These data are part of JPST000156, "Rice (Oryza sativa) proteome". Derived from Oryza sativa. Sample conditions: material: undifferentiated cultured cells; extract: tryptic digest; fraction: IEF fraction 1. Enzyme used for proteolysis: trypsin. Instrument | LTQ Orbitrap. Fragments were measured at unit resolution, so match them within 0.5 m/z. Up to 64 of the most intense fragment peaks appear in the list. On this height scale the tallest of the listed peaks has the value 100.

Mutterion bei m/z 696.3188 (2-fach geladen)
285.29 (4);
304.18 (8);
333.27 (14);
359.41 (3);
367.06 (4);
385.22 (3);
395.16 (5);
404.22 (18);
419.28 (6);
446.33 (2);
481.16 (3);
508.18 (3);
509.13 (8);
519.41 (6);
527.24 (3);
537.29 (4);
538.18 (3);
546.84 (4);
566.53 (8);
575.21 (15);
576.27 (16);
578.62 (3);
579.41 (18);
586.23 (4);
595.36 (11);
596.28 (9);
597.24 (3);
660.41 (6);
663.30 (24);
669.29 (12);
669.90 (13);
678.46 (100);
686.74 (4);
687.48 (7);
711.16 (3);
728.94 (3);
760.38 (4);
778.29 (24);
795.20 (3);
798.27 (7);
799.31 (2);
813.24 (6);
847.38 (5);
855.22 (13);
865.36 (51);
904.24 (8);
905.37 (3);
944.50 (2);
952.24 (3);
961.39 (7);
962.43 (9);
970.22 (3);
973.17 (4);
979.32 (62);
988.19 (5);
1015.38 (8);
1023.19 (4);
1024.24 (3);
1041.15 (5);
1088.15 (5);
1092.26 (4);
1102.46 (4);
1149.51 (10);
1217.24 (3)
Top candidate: ELGLNSDSGDAGTR - 99%
Bond coverage: 9 of 13
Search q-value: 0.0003
From protein: Membrane-associated salt-inducible protein like (Os02g0633200, Q0DZB6)
Measured neutral mass: 1390.623 Da
Annotation: 333.27 (y3), 385.22 (a4), 395.16 (b4-H2O), 404.22 (y4), 509.13 (b5-H2O), 527.24 (b5), 546.84 (y11^2), 575.21 (y12^2), 576.27 (y6), 586.23 (a6), 663.30 (y7), 760.38 (y8-H2O), 778.29 (y8), 798.27 (b8-H2O), 847.38 (y9-H2O), 865.36 (y9), 961.39 (y10-H2O), 962.43 (y10-NH3), 979.32 (y10), 1149.51 (y12)